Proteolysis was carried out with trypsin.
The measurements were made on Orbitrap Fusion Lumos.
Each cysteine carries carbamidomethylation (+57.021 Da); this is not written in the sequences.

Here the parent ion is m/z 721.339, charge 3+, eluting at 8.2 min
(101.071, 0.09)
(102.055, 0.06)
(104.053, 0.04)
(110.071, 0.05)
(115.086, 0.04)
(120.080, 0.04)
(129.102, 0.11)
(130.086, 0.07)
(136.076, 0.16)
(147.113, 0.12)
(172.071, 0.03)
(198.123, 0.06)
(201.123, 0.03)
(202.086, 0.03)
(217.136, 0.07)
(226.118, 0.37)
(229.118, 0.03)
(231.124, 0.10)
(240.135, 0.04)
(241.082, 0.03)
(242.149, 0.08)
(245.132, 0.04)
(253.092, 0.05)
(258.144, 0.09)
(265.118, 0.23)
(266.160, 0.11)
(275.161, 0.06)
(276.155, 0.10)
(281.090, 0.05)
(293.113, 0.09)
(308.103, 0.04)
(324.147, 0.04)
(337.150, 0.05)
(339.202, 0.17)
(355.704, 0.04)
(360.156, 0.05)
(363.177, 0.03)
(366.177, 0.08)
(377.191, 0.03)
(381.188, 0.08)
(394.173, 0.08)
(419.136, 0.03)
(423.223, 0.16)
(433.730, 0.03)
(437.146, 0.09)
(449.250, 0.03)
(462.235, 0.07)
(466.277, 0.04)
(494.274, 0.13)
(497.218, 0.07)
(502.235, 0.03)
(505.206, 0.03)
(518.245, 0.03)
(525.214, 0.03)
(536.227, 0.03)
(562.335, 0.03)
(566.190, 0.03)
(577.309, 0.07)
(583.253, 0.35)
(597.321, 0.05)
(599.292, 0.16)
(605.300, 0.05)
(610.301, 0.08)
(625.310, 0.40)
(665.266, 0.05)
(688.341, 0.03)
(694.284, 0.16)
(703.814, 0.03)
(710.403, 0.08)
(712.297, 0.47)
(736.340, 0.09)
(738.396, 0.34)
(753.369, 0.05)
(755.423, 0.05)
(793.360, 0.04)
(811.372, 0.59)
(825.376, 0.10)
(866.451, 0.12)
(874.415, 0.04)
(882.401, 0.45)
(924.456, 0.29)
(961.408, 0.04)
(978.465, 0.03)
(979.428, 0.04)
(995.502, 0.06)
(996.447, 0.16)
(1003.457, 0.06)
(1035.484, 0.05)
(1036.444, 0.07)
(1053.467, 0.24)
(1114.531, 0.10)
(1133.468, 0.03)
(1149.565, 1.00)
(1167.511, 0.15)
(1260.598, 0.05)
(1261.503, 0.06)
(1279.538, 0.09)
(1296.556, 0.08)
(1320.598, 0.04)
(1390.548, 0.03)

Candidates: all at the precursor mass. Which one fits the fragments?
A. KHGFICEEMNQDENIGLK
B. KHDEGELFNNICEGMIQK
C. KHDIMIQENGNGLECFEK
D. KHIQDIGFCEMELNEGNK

Option: C; peptide: KHDIMIQENGNGLECFEK. Matched b and y ions by option: 2 for A, 4 for B, 19 for C and 2 for D.

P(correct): 99%
Annotated peaks:
mz,ion
147.113,y1
276.155,y2
423.223,y3
583.253,y4
712.297,y5
825.376,y6
882.401,y7
996.447,y8
1053.467,y9
1167.511,y10
1296.556,y11
266.160,b2
381.188,b3
494.274,b4
625.310,b5
738.396,b6
866.451,b7
433.730,b7^2+
995.502,b8
129.102,y1-H2O
130.086,y1-NH3
258.144,y2-H2O
694.284,y5-H2O
979.428,y8-NH3
1036.444,y9-NH3
1279.538,y11-NH3
363.177,b3-H2O
978.465,b8-NH3
1320.598,b12-NH3
466.277,a4
597.321,a5
710.403,a6
172.071,int. NG
201.123,int. DI-CO
217.136,int. IM-CO
229.118,int. DI
242.149,int. IQ
245.132,int. IM
253.092,int. HD
360.156,int. DIM
366.177,int. HDI
419.136,int. ECF-H2O
437.146,int. ECF
497.218,int. HDIM
502.235,int. MIQE
566.190,int. ECFE
101.071,imm(Q)
102.055,imm(E)
104.053,imm(M)
110.071,imm(H)
120.080,imm(F)